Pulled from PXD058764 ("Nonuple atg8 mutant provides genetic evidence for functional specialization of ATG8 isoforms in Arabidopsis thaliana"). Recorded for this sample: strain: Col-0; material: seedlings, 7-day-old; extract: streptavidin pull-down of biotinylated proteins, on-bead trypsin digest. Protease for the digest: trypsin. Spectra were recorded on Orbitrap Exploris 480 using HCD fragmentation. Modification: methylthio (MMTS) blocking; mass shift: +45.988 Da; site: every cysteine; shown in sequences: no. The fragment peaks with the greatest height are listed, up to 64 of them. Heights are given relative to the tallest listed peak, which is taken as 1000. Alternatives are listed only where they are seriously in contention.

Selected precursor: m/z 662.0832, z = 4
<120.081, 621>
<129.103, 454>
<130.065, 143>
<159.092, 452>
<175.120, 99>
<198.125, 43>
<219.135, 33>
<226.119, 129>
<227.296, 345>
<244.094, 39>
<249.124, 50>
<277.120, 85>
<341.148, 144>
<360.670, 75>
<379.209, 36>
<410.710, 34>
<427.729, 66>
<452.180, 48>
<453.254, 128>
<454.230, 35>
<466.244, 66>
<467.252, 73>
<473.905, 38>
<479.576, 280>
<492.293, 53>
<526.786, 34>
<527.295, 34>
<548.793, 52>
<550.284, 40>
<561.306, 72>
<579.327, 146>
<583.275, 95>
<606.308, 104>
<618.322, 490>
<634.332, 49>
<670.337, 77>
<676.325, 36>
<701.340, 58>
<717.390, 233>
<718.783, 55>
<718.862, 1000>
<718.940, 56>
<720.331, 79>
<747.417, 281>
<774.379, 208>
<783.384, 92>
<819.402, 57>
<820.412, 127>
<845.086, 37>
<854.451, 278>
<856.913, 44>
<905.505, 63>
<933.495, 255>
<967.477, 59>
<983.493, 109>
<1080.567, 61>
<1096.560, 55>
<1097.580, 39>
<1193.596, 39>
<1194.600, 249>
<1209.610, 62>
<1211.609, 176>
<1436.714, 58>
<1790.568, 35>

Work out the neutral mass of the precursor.
(m/z − 1.00728) × 4 = 2644.304 Da.

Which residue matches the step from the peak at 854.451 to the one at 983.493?
For a gap of 129.042, the match is glutamate (E), with residue mass 129.043.

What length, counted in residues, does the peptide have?
It has 24 residues.

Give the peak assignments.
120.08  immonium F
159.09  immonium W
175.12  y1
198.13  int. PQ-CO
226.12  int. PQ
244.09  int. QD
249.12  int. FE-CO
277.12  int. FE
341.15  int. PQD
379.21  int. GIAH
427.73  y8++
454.23  int. PQDL
467.25  b9++
479.58  y13+++
492.29  b5
548.79  y10++
561.31  y5
579.33  b6
583.28  int. PQDLE
606.31  y11++
618.32  y6
670.34  y12++
717.39  y7
718.86  y13++
720.33  int. PQDLEH
747.42  b8
774.38  y14-H2O++
783.38  y14++
854.45  y8
856.91  y15++
905.51  a9
933.50  b9
983.49  y9
1080.57  b10
1193.60  y11-H2O
1209.61  b11
1211.61  y11
1436.71  y13

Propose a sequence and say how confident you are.
IGIAHSPAWFEPQDLEHVGGSIER
Conf.: 99%
Other possibilities: n/a

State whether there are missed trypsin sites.
Count: 0.